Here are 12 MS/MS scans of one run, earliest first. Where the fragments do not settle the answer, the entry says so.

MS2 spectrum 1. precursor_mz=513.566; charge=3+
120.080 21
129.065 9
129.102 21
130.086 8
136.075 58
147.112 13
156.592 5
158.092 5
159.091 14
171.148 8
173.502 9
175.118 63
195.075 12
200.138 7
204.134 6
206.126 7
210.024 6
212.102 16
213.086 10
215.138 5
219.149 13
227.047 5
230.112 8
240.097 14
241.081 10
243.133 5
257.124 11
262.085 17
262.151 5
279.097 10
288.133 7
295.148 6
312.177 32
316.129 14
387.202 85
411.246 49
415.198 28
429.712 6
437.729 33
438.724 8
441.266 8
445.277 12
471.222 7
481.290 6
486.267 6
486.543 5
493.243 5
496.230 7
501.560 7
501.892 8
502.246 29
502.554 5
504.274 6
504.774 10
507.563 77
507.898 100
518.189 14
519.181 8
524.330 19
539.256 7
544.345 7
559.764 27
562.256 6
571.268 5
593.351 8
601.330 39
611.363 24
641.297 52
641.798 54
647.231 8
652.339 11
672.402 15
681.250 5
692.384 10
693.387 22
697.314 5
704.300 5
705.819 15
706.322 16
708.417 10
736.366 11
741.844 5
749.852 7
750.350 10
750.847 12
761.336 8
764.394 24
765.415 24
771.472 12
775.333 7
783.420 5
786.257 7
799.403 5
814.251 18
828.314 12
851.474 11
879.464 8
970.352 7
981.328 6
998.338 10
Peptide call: QEYDESGPSIVHR, carrying a sodium ion in place of a proton (+21.982 Da) at an undetermined site (90%)
Peak assignments:
parent-17(3+): 507.898
parent-18(3+): 507.563
y1: 175.118
immonium Y: 136.075
y11(2+) iso1: 641.798
y11(2+): 641.297
y3: 411.246
y2: 312.177
y9(2+): 502.246
y10(2+): 559.764
y5: 611.363
y4: 524.330
b7-17: 814.251
y12(2+) iso1: 706.322
y12(2+): 705.819
b2-18: 240.097
b4-18: 518.189
b9-17: 998.338
y6: 708.417
YD internal: 279.097
b2-17: 241.081
b4-17: 519.181
a2: 230.112
y5-18: 593.351
y3(2+): 206.126
y2-17: 295.148
y12-17(2+): 697.314
y9-18(2+): 493.243
y2(2+): 156.592
y1-17: 158.092

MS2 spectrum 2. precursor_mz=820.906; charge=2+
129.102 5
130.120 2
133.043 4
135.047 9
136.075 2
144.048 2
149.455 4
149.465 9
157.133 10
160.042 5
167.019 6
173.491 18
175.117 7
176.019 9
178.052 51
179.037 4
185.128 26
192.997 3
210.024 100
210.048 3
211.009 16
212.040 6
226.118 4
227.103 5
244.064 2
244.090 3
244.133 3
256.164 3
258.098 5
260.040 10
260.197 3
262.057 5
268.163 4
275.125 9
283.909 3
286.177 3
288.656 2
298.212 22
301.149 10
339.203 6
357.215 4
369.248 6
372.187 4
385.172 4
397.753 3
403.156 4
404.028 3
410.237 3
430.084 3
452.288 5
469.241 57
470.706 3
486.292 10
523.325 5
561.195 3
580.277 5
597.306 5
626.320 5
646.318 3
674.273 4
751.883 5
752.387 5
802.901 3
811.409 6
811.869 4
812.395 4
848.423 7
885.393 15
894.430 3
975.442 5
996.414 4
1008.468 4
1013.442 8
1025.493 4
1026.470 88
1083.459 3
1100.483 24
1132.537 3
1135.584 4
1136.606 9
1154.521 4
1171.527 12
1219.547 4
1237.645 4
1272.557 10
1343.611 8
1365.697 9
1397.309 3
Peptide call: ALLATASQC(cam)QQPAGN(-nh3)K (75%); or other (25%)
Peak assignments:
y5: 469.241
b2: 185.128
y10: 1100.483
b3: 298.212
y8: 885.393
y11: 1171.527
y12: 1272.557
a2: 157.133
y3: 301.149
y9: 1013.442
y13: 1343.611
b4: 369.248
y1-18: 129.102
b5-18: 452.288
y6-17: 580.277
b6-18: 523.325
y2-17: 227.103
y6: 597.306
y9-17: 996.414
parent-17(2+): 812.395
y4: 372.187
LATA internal: 357.215
LAT-18 internal: 268.163
y2-18: 226.118
immonium C(cam): 133.043
y10-17: 1083.459
LAT internal: 286.177
y2: 244.133

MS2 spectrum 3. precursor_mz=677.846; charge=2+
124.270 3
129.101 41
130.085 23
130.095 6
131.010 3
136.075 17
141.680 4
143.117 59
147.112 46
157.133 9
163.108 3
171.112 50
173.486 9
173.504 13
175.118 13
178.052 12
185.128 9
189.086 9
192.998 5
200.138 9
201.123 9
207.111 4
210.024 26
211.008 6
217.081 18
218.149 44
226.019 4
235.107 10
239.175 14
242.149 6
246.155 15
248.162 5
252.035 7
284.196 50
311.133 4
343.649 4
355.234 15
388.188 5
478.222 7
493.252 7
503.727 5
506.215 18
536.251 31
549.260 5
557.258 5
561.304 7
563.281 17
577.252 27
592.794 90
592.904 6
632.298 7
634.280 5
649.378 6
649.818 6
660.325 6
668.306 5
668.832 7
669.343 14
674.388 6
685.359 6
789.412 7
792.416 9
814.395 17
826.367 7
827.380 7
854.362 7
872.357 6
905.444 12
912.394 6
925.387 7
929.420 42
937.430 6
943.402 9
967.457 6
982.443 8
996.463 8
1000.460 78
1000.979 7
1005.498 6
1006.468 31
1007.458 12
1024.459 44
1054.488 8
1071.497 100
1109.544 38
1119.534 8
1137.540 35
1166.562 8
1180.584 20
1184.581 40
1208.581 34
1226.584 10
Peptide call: GILAADESTGSIAK, carrying a sodium ion in place of a proton (+21.982 Da) at an undetermined site (90%)
Peak assignments:
y11: 1071.497
y12(2+): 592.794
y10: 1000.460
a2: 143.117
b2: 171.112
b3: 284.196
y1: 147.112
y2: 218.149
b11: 1024.459
y9: 929.420
y1-18: 129.101
y12: 1184.581
a12: 1109.544
b12: 1137.540
b13: 1208.581
y11(2+): 536.251
y1-17: 130.085
a13: 1180.584
ES internal: 217.081
b6: 563.281
b4: 355.234
parent-17(2+): 669.343
LA internal: 185.128
y8: 792.416
LA-28 internal: 157.133
y2-18: 200.138
ST internal: 189.086
y2-17: 201.123
b12-18: 1119.534
a11: 996.463
y10-18: 982.443
y12-18: 1166.562
parent-18(2+): 668.832
b10: 937.430
y9-17: 912.394

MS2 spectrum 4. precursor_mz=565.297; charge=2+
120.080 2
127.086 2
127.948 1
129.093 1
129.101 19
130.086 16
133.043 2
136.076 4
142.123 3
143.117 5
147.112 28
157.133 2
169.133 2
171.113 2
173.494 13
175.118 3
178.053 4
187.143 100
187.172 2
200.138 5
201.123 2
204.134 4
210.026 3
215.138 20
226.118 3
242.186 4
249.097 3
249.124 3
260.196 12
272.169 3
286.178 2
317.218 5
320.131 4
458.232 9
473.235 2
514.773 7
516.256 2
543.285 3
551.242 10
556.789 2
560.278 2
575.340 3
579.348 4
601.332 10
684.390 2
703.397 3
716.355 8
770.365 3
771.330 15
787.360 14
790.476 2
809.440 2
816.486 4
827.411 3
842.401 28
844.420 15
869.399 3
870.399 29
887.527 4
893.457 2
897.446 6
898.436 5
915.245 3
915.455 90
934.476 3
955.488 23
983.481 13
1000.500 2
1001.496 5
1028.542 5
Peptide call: TIAQDYGVLK + a sodium ion in place of a proton (+21.982 Da) (site open) (90%)
Peak assignments:
a2: 187.143
y8: 915.455
b8: 870.399
y1: 147.112
a8: 842.401
a9: 955.488
b2: 215.138
y1-18: 129.101
y1-17: 130.086
y7: 844.420
b7: 771.330
b9: 983.481
y2: 260.196
b5: 551.242
y8(2+): 458.232
y6: 716.355
y9(2+): 514.773
y8-18: 897.446
y9: 1028.542
y8-17: 898.436
y5: 579.348
immonium Y: 136.076
y2-18: 242.186
parent-17(2+): 556.789
b3: 286.178

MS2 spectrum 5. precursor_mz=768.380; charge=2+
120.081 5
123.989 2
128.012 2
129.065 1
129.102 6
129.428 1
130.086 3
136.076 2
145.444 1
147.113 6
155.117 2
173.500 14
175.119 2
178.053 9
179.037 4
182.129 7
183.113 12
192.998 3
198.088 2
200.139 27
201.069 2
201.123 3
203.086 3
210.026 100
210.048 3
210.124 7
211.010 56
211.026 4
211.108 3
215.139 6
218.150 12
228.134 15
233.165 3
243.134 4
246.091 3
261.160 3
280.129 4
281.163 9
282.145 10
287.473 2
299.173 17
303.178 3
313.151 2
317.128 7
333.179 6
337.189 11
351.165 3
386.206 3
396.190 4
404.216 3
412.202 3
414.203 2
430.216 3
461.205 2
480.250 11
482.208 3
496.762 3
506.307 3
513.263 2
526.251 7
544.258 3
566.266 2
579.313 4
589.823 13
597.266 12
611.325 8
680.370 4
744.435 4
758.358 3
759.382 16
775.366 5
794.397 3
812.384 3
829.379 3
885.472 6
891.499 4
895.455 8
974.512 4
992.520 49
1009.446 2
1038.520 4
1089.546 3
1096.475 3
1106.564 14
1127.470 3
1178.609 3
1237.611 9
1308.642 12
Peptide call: QVAMNPTNTVFDAK (99%)
Peak assignments:
y9: 992.520
a2: 200.139
b3: 299.173
parent-18(2+): 759.382
b2: 228.134
y10: 1106.564
y2: 218.150
y12: 1308.642
y4: 480.250
b3-17: 282.145
y11: 1237.611
b3-18: 281.163
y8: 895.455
AMN internal: 317.128
b5-18: 526.251
b2-18: 210.124
y3: 333.179
y1-18: 129.102
y1: 147.113
immonium F: 120.081
b10-18: 1038.520
y6: 680.370
y5: 579.313
y9-18: 974.512
y9(2+): 496.762
MN internal: 246.091
y10-17: 1089.546
y2-17: 201.123
b4: 430.216
y7: 794.397
b4-18: 412.202
y1-17: 130.086
b2-17: 211.108
b5: 544.258
AM internal: 203.086
PTNT internal: 414.203
NPT internal: 313.151

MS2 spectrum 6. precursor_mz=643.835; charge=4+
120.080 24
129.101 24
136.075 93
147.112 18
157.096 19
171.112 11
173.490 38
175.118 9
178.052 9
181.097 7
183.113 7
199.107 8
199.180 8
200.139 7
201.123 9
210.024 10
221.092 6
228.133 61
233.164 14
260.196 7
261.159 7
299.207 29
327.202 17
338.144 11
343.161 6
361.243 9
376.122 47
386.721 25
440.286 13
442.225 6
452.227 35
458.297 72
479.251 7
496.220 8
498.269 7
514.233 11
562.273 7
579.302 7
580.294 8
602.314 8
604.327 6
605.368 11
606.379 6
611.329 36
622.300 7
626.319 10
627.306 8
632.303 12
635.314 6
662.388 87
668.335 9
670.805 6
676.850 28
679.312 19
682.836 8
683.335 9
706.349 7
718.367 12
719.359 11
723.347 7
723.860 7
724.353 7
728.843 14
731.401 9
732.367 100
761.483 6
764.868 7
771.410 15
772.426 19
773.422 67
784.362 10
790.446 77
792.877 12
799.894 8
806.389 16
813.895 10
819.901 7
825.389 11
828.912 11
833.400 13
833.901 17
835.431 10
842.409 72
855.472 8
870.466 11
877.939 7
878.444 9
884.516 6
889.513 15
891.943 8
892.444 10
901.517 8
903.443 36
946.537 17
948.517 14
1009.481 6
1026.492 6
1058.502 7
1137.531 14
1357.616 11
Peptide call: VGAVN(deam)ADKHQSLGGQYGVQGFPTIK (70%); or VGAVNADKHQ(deam)SLGGQYGVQGFPTIK (5%); or other (25%)
The doubt is over which residue is modified.
Peak assignments under the best match:
b15(2+): 732.367
immonium Y: 136.075
y6: 662.388
y7: 790.446
b17(2+): 842.409
y4: 458.297
y7-17: 773.422
b3: 228.133
ADKH internal: 452.227
a4: 299.207
y7-18(2+): 386.721
immonium F: 120.080
a2: 129.101
y7-18: 772.426
b2: 157.096
y1: 147.112
b17-17(2+): 833.901
y9: 946.537
b4: 327.202
y8: 889.513
b17-18(2+): 833.400
y4-18: 440.286
AV internal: 171.112
y5: 605.368
b16(2+): 813.895
b18(2+) iso1: 892.444
b14(2+): 668.335
y3: 361.243
SL internal: 201.123
b18(2+): 891.943
b12-18(2+): 602.314
PT internal: 199.107
y2: 260.196
b15-17(2+): 723.860
SL-18 internal: 183.113
PT-18 internal: 181.097
a3: 200.139
YG internal: 221.092
b5: 442.225
GAVN(deam) internal: 343.161

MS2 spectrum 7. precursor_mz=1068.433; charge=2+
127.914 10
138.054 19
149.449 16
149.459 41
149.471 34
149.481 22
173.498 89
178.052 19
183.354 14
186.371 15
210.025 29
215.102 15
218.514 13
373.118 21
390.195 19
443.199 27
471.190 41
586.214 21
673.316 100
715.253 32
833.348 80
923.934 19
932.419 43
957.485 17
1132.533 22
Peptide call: C(pyrocam)LDVDEC(cam)ETVVC(cam)PGENEK (35%); or other (65%)
Peak assignments:
y6: 673.316
y7: 833.348
y8: 932.419
b4: 471.190
b6: 715.253
a4: 443.199
y10: 1132.533
b5: 586.214
y3: 390.195
DV internal: 215.102

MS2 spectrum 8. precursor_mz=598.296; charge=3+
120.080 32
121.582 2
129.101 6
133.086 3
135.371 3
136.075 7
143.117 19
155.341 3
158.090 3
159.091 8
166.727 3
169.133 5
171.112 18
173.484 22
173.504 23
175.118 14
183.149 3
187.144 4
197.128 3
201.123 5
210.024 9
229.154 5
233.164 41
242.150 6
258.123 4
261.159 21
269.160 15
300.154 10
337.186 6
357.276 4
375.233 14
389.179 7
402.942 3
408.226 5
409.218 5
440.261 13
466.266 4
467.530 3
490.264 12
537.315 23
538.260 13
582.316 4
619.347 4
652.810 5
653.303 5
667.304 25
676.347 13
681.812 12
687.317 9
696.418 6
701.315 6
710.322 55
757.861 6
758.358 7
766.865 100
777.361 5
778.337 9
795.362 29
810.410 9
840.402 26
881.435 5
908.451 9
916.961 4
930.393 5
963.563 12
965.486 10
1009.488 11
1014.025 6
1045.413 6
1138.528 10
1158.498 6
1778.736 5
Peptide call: LFIGGLSFETTDDSLR and a sodium ion in place of a proton (+21.982 Da), position not fixed by the fragments (90%)
Peak assignments:
y14(2+): 766.865
y13(2+): 710.322
a2: 233.164
immonium F: 120.080
y15(2+): 840.402
b2: 261.159
IG-28 internal: 143.117
IG internal: 171.112
y3: 375.233
y1: 175.118
y12(2+): 681.812
y4: 490.264
y14-17(2+): 758.358
y14-18(2+): 757.861
y13-18(2+): 701.315
LS internal: 201.123
y11(2+): 653.303
y1-17: 158.090

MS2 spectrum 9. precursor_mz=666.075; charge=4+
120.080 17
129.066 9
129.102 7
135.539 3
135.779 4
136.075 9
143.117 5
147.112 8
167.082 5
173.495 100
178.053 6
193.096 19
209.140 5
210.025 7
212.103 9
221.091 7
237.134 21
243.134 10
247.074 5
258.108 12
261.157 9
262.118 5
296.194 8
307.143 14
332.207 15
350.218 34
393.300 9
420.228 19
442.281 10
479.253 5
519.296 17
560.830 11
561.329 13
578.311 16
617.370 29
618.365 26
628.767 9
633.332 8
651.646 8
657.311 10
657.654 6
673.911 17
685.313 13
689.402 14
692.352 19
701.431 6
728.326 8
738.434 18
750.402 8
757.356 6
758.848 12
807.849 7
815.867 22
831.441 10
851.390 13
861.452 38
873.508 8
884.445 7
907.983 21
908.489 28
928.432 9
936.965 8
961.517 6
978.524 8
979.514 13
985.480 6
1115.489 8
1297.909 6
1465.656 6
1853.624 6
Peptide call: HVIPMNPNTDDLFNAVGDGIVLC(cam)K plus a sodium ion in place of a proton (+21.982 Da), site not determined (90%)
Peak assignments:
y8: 861.452
b3: 350.218
b14(2+): 815.867
b2: 237.134
b6: 692.352
y3: 420.228
y4: 519.296
immonium F: 120.080
b5: 578.311
b3-18: 332.207
y6: 689.402
y2: 307.143
b15(2+): 851.390
b12(2+): 685.313
b13(2+): 758.848
y17-17(2+): 928.432
b11(2+): 628.767
y1: 147.112
y1-18: 129.102
a2: 209.140

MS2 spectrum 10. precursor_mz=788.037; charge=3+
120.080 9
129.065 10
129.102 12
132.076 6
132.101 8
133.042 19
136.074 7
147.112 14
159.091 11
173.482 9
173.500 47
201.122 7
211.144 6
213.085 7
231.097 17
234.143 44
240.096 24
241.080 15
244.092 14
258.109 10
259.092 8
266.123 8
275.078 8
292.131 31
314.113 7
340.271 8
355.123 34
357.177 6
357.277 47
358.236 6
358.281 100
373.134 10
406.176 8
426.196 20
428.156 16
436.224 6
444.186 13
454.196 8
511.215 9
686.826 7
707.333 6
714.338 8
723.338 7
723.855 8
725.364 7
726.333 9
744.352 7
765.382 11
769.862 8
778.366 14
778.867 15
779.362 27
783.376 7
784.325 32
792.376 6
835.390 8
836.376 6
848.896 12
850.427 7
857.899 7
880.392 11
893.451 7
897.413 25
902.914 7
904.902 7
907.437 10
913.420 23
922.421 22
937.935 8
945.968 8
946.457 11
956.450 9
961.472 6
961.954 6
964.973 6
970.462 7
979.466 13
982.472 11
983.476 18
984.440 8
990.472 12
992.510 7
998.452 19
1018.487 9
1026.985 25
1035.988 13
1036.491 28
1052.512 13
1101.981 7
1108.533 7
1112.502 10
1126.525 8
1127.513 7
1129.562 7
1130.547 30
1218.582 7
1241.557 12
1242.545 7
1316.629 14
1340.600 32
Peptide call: EENVGLHQTLDQTLNELNC(cam)I with a sodium ion in place of a proton (+21.982 Da) (unlocalised) (90%)
Peak assignments:
b3-18: 355.123
y6: 784.325
y2: 292.131
b18(2+) iso1: 1036.491
b7: 779.362
y7: 897.413
b18-18(2+): 1026.985
b16-18(2+): 913.420
b16(2+): 922.421
immonium C(cam): 133.042
y8: 998.452
a2: 231.097
b2-18: 241.080
b18(2+): 1035.988
y18(2+): 1052.512
b9-18: 990.472
y10: 1241.557
y7-17: 880.392
b3: 373.134
b8: 907.437
b5-18: 511.215
y1: 132.101
y9: 1126.525
b2: 259.092
y3: 406.176
b4-18: 454.196
y16(2+): 945.968
b17-17(2+): 970.462
b11-18: 1218.582
y19-17(2+): 1108.533
LDQ internal: 357.177

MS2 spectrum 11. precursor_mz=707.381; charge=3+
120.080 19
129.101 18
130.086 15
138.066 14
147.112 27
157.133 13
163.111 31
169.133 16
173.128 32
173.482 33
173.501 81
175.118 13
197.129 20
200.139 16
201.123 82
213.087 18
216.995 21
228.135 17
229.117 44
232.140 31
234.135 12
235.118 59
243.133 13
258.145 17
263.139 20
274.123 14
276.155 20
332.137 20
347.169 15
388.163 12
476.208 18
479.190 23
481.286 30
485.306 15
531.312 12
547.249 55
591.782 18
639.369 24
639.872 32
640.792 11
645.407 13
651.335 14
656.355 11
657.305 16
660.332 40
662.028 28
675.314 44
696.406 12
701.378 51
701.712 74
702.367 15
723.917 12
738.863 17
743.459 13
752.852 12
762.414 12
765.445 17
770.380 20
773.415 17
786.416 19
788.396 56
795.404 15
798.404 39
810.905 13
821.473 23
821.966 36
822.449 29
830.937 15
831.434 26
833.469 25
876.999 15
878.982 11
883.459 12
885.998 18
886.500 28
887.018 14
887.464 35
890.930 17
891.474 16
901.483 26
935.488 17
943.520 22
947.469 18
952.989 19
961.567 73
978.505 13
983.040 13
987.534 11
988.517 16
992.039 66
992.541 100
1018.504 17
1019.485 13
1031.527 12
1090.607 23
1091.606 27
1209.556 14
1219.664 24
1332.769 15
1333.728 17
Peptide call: no peptide assigned

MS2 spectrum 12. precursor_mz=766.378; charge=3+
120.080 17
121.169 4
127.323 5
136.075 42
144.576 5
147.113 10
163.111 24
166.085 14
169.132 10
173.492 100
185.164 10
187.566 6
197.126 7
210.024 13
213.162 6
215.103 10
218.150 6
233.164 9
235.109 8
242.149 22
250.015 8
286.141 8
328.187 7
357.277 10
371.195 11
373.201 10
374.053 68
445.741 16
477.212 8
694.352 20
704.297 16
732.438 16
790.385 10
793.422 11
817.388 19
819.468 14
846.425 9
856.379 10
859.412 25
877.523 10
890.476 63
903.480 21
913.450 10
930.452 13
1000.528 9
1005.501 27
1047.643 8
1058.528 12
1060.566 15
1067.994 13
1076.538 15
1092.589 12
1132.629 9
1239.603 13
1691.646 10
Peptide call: NN(deam)QFQALLQYADPVNAQYAK (60%); or N(deam)NQFQALLQYADPVNAQYAK (30%)
The doubt is over which residue is modified.
Peak assignments under the best match:
y8: 890.476
immonium Y: 136.075
y9: 1005.501
y6: 694.352
b7: 817.388
immonium F: 120.080
y8(2+): 445.741
b6: 704.297
y10: 1076.538
y11: 1239.603
b9: 1058.528
y7: 793.422
b8-17: 913.450
y1: 147.113
NAQY internal: 477.212
y2: 218.150

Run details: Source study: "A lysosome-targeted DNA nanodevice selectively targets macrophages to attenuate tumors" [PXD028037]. The sample was sourced from Mus musculus. Proteins were subjected to digestion with trypsin. The mass spectrometer used was Orbitrap Fusion Lumos, with HCD as the fragmentation method.